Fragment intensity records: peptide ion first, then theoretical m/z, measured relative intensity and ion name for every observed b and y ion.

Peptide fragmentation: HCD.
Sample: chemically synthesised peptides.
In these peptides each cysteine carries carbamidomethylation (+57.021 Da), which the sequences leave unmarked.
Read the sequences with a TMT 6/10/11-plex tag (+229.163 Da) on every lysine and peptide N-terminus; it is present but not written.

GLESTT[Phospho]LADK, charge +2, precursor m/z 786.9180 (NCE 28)
287.192  9 b(1)
376.276  100 y(1)
400.276  15 b(2)
491.303  19 y(2)
529.318  31 b(3)
562.340  25 y(3)
616.350  12 b(4)
675.424  50 y(4)
717.398  9 b(5)
957.486  3 y(6)
1044.518  4 y(7)
1197.560  16 b(9)

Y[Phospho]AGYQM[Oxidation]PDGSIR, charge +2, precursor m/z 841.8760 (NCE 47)
175.119  58 y(1)
288.203  9 y(2)
375.235  4 y(3)
432.257  100 y(4)
473.200  32 b(1)
544.237  13 b(2)
547.283  2 y(5)
601.258  32 b(3)
644.336  13 y(6)
764.322  23 b(4)
892.380  13 b(5)

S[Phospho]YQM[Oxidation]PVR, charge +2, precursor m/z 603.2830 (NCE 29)
175.119  100 y(1)
371.240  90 y(3)
397.169  60 b(1)
518.276  27 y(4)
646.334  10 y(5)
688.290  42 b(3)
809.397  24 y(6)
835.326  39 b(4)
1031.447  11 b(6)

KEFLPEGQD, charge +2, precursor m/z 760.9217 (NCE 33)
262.103  7 y(2)
319.125  9 y(3)
448.167  3 y(4)
488.815  100 b(4)++
537.342  18 b(5)++
545.220  89 y(5)
587.428  9 b(1)
601.863  87 b(6)++
630.374  38 b(7)++
658.304  8 y(6)
694.403  74 b(8)++
716.471  13 b(2)
805.373  1 y(7)
863.539  36 b(3)
976.623  78 b(4)
1202.719  9 b(6)
1259.740  8 b(7)

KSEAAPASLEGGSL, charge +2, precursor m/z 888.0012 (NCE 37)
132.102  10 y(1)
219.134  20 y(2)
276.155  3 y(3)
333.177  2 y(4)
462.219  4 y(5)
557.337  78 b(7)++
575.304  1 y(6)
587.428  13 b(1)
600.853  100 b(8)++
657.395  15 b(9)++
674.460  4 b(2)
721.916  21 b(10)++
750.427  11 b(11)++
778.938  8 b(12)++
803.503  20 b(3)
822.454  2 b(13)++
830.425  3 y(9)
874.540  30 b(4)
945.577  46 b(5)
1042.630  2 b(6)
1113.667  9 b(7)
1200.699  8 b(8)
1313.783  1 b(9)

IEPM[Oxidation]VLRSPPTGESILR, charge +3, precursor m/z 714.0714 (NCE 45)
175.119  90 y(1)
288.203  9 y(2)
343.254  52 b(1)
401.287  5 y(3)
436.745  6 y(8)++
472.297  100 b(2)
485.272  12 y(9)++
488.319  33 y(4)
542.823  2 b(7)++
569.350  13 b(3)
606.838  2 y(11)++
617.362  3 y(5)
663.380  3 y(12)++
674.383  15 y(6)
712.915  6 y(13)++
716.385  13 b(4)
762.426  2 b(12)++
775.431  15 y(7)
786.432  1 y(14)++
815.453  5 b(5)
826.948  2 b(13)++
870.464  3 b(14)++
872.484  41 y(8)
928.538  1 b(6)
969.536  68 y(9)
1056.568  39 y(10)

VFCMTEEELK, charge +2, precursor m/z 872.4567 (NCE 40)
329.239  100 b(1)
376.276  75 y(1)
476.307  41 b(2)
489.360  38 y(2)
618.402  21 y(3)
636.338  42 b(3)
747.445  15 y(4)
767.378  15 b(4)
868.426  13 b(5)
876.488  6 y(5)
977.535  9 y(6)
997.468  13 b(6)
1108.576  4 y(7)
1126.511  10 b(7)
1255.554  8 b(8)
1268.606  3 y(8)
1368.638  2 b(9)
1415.675  2 y(9)

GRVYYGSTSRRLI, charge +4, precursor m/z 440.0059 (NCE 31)
132.102  9 y(1)
222.150  41 b(2)++
245.186  3 y(2)
271.684  4 b(3)++
287.192  3 b(1)
322.714  2 y(5)++
351.533  4 y(9)+++
353.216  13 b(4)++
401.287  14 y(3)
416.754  8 y(7)++
434.748  20 b(5)++
445.264  94 y(8)++
452.912  9 b(10)+++
463.258  60 b(6)++
490.944  23 y(12)+++
504.946  16 b(11)+++
506.774  58 b(7)++
526.796  100 y(9)++
542.641  10 b(12)+++
557.298  13 b(8)++
600.814  4 b(9)++
608.328  45 y(10)++
657.862  16 y(11)++

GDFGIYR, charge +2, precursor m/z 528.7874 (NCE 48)
175.119  81 y(1)
287.192  12 b(1)
338.182  11 y(2)
402.219  94 b(2)
451.266  2 y(3)
508.288  7 y(4)
549.287  39 b(3)
606.308  100 b(4)
655.356  41 y(5)
719.393  6 b(5)
770.383  1 y(6)

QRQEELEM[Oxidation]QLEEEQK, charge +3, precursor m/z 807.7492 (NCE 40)
257.669  5 b(2)++
321.698  5 b(3)++
358.229  11 b(1)
376.276  100 y(1)
386.219  18 b(4)++
450.740  56 b(5)++
504.334  51 y(2)
507.283  25 b(6)++
514.330  11 b(2)
571.804  68 b(7)++
633.377  41 y(3)
642.388  3 b(3)
645.321  14 b(8)++
709.351  11 b(9)++
762.419  49 y(4)
771.431  12 b(4)
830.414  7 b(11)++
891.462  48 y(5)
900.474  31 b(5)
1004.546  20 y(6)
1013.558  13 b(6)
1132.605  7 y(7)
1142.600  35 b(7)

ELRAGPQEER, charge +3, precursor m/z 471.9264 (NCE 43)
175.119  100 y(1)
304.162  70 y(2)
314.703  21 b(3)++
329.661  17 y(5)++
350.221  3 b(4)++
358.172  2 y(6)++
359.213  52 b(1)
378.732  30 b(5)++
427.258  6 b(6)++
433.204  17 y(3)
471.741  2 y(8)++
491.288  28 b(7)++
528.283  35 y(9)++
555.809  18 b(8)++
620.330  9 b(9)++
658.315  24 y(5)
715.337  24 y(6)
786.374  23 y(7)

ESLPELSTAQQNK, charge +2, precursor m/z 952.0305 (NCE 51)
359.213  100 b(1)
376.276  10 y(1)
446.245  84 b(2)
490.319  6 y(2)
559.329  22 b(3)
618.377  2 y(3)
656.382  3 b(4)
729.412  2 y(11)++
785.424  9 b(5)
898.508  1 b(6)

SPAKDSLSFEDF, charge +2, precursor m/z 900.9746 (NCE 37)
166.086  13 y(1)
281.113  10 y(2)
317.202  79 b(1)
410.156  2 y(3)
414.255  2 b(2)
485.292  10 b(3)
522.808  66 b(6)++
579.350  62 b(7)++
622.866  95 b(8)++
696.400  31 b(9)++
760.922  56 b(10)++
818.435  100 b(11)++
842.550  5 b(4)
957.577  15 b(5)
1044.609  10 b(6)
1157.693  7 b(7)
1244.725  7 b(8)
1316.657  7 y(9)
1387.694  2 y(10)
1391.793  2 b(9)
1484.747  28 y(11)

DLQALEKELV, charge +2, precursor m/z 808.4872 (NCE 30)
345.197  40 b(1)
458.281  18 b(2)
586.340  22 b(3)
628.884  28 b(7)++
657.377  15 b(4)
693.406  84 b(8)++
717.471  19 y(4)
749.948  100 b(9)++
770.461  14 b(5)
846.513  14 y(5)
899.504  14 b(6)
959.597  10 y(6)
1030.635  17 y(7)
1158.693  12 y(8)
1271.777  12 y(9)